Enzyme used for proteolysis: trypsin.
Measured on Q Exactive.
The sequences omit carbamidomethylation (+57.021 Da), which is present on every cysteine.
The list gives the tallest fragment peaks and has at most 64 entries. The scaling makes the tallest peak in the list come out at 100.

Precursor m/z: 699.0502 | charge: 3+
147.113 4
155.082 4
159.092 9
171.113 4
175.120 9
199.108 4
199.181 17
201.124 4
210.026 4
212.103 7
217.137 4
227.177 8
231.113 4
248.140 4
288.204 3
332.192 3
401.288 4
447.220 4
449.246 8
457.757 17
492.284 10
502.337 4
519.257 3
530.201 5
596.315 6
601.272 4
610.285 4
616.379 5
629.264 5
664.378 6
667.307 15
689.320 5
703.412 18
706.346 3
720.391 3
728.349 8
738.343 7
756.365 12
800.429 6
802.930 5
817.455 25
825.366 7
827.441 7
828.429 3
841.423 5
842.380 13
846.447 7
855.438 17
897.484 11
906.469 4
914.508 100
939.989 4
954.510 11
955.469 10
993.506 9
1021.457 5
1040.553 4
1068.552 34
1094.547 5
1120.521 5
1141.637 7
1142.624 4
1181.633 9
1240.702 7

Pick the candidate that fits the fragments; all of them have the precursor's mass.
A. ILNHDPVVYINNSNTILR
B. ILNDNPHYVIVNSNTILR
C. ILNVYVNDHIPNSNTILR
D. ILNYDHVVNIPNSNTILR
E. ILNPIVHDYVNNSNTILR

(D)
Matches among the b and y ions: 8 for A, 8 for B, 13 for C, 17 for D and 8 for E.

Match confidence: very high
Fragment ions: 914.508 -> y8 | 1068.552 -> b9 | 817.455 -> y7 | 703.412 -> y6 | 199.181 -> a2 | 457.757 -> y8^2 | 855.438 -> b7 | 756.365 -> b6 | 897.484 -> y8-17 | 954.510 -> b8 | 175.120 -> y1 | 1181.633 -> b10 | 449.246 -> y8-17^2 | 227.177 -> b2 | 212.103 -> PN internal | 1141.637 -> y10 | 1240.702 -> y11 | 827.441 -> a7 | 800.429 -> y7-17 | 530.201 -> NYDH internal | 616.379 -> y5 | 401.288 -> y3 | 502.337 -> y4 | 1040.553 -> a9 | 288.204 -> y2